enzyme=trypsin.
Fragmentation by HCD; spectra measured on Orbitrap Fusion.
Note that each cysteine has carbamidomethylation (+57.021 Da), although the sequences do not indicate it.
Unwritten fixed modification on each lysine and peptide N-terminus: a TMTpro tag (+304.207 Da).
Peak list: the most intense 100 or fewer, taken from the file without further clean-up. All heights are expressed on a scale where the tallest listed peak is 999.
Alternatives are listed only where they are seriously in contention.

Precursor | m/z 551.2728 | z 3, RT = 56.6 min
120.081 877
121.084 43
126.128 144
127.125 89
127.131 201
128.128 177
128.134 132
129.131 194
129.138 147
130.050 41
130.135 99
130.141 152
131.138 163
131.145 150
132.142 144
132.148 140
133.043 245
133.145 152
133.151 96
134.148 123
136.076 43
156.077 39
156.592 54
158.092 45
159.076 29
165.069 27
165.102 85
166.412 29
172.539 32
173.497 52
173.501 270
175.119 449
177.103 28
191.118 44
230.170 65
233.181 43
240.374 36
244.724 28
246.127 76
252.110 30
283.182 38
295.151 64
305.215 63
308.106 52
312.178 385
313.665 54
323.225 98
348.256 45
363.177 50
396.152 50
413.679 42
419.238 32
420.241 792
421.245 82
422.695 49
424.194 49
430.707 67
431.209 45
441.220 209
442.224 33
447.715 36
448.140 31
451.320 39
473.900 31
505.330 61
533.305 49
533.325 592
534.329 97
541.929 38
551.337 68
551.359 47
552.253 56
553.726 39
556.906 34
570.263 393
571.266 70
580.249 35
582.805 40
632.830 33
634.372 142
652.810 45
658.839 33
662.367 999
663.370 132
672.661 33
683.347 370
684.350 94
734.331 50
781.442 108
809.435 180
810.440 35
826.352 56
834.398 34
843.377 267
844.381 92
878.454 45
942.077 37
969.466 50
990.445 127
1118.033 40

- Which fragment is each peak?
  120.081 -> F immonium, 121.084 -> F immonium isotope, 126.128 -> tag reporter, 127.125 -> tag reporter, 127.131 -> tag reporter, 128.128 -> tag reporter, 128.134 -> tag reporter, 129.131 -> tag reporter, 129.138 -> tag reporter, 130.135 -> tag reporter, 130.141 -> tag reporter, 131.138 -> tag reporter, 131.145 -> tag reporter, 132.142 -> tag reporter, 132.148 -> tag reporter, 133.043 -> C(cam) immonium, 133.145 -> tag reporter, 133.151 -> tag reporter, 134.148 -> tag reporter, 156.592 -> y2++, 158.092 -> y1-NH3+, 175.119 -> y1+, 295.151 -> y2-NH3+, 305.215 -> whole tag, 308.106 -> internal-FC, 312.178 -> y2+, 396.152 -> internal-EEH, 413.679 -> y6-NH3++, 420.241 -> b1+, 421.245 -> b1+ isotope, 424.194 -> y3-NH3+, 441.220 -> y3+, 442.224 -> y3+ isotope, 505.330 -> a2+, 533.325 -> b2+, 534.329 -> b2+ isotope, 552.253 -> y4-H2O+, 570.263 -> y4+, 571.266 -> y4+ isotope, 634.372 -> a3+, 662.367 -> b3+, 663.370 -> b3+ isotope, 683.347 -> y5+, 684.350 -> y5+ isotope, 781.442 -> a4+, 809.435 -> b4+, 810.440 -> b4+ isotope, 826.352 -> y6-NH3+, 843.377 -> y6+, 844.381 -> y6+ isotope, 969.466 -> b5+, 990.445 -> y7+

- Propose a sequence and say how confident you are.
    DLEFCLEEHR	very high, 99%

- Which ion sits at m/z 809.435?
  The ion b4+ accounts for m/z 809.435: the first 4 residues (DLEF), charge 1+.

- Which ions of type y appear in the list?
  y1, y2, y3, y4, y5, y6 and y7.

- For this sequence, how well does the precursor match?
  From the calculated m/z, 551.2738, an error of -1.9 ppm follows.